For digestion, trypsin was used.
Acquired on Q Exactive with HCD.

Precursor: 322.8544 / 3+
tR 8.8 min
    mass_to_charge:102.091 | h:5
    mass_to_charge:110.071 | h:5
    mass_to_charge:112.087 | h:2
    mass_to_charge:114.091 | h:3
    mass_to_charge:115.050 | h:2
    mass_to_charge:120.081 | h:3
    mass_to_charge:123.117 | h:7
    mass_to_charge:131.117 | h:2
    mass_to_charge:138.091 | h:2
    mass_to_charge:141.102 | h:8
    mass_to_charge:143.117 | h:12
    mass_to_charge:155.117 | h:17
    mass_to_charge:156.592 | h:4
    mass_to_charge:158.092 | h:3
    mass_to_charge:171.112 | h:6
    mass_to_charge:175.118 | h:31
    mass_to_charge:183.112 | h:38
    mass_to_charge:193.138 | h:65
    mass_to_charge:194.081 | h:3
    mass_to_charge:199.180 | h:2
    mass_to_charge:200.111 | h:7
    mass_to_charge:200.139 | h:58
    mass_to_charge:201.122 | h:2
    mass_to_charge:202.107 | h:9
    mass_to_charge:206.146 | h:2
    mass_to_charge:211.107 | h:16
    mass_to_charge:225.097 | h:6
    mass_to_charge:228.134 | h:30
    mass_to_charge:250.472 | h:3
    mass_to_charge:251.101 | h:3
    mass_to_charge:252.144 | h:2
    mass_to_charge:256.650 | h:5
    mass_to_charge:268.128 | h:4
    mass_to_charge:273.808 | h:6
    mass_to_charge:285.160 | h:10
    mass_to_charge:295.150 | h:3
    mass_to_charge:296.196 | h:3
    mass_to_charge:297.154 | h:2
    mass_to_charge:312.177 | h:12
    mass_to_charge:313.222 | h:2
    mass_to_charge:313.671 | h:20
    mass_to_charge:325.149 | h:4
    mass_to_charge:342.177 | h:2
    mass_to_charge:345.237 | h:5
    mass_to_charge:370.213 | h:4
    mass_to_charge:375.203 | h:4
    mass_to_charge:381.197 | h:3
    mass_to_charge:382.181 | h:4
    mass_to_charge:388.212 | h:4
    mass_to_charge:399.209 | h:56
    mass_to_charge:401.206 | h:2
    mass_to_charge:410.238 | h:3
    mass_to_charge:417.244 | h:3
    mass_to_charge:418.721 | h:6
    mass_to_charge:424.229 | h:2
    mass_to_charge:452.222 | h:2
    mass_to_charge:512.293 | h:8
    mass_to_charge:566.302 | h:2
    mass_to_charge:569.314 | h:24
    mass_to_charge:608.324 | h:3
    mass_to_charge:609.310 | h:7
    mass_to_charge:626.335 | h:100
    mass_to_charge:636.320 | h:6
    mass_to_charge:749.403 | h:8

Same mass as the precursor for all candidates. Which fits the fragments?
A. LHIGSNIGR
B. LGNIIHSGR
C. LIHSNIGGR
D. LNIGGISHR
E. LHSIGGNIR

D, namely LNIGGISHR. Matches (b and y ions) = 1 for A, 4 for B, 1 for C, 13 for D and 1 for E.

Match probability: 99%
Interpreted peaks:
* 110.071 = imm. H
* 112.087 = imm. R-NH3
* 115.050 = int(GG)
* 143.117 = int(IG-CO)
* 156.592 = y2++
* 158.092 = y1-NH3
* 171.112 = int(IG)
* 175.118 = y1
* 183.112 = int(IS-H2O)
* 200.111 = y3++
* 200.139 = a2
* 201.122 = int(IS)
* 211.107 = b2-NH3
* 225.097 = int(SH)
* 228.134 = b2
* 256.650 = y4++
* 285.160 = y5++
* 295.150 = y2-NH3
* 312.177 = y2
* 313.222 = a3
* 313.671 = y6++
* 342.177 = int(NIGG)
* 370.213 = y7++
* 381.197 = y3-H2O
* 382.181 = y3-NH3
* 399.209 = y3
* 418.721 = y8-NH3++
* 512.293 = y4
* 569.314 = y5
* 608.324 = y6-H2O
* 609.310 = y6-NH3
* 626.335 = y6